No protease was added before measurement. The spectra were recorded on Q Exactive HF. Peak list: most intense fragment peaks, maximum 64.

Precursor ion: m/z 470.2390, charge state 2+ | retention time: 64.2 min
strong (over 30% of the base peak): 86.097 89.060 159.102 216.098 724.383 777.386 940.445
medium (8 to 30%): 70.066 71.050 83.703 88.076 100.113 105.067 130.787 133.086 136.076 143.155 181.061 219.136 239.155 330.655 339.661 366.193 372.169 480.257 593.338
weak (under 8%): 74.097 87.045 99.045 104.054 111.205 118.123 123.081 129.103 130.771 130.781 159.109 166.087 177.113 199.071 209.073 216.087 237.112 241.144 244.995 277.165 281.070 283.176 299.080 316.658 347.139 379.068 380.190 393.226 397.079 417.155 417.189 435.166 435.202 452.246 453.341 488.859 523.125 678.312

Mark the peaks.
* 166.087 = y(1)+ +F
* 393.226 = y(3)+ +AR
* 480.257 = y(4)+ +S
* 593.338 = y(5)+ +L
* 724.383 = y(6)+ +M
* 216.098 = b(2)+ +SQ
* 347.139 = b(3)+ +M
* 199.071 = b(2)-NH3+
* 86.097 = imm(L/I)
* 104.054 = imm(M)

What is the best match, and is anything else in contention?
SQMLSARF
Confidence: confident, 99%
Lower-ranked matches: n/a

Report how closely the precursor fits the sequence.
With a calculated m/z of 470.2395, the error comes to -1.0 ppm.

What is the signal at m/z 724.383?
The peak at m/z 724.383 belongs to y(6)+, i.e. the last 6 residues (MLSARF), charge 1+.

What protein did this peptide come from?
Protein transport protein Sec61 subunit alpha isoform 1 (SEC61A1, P61619), residues 305 to 312.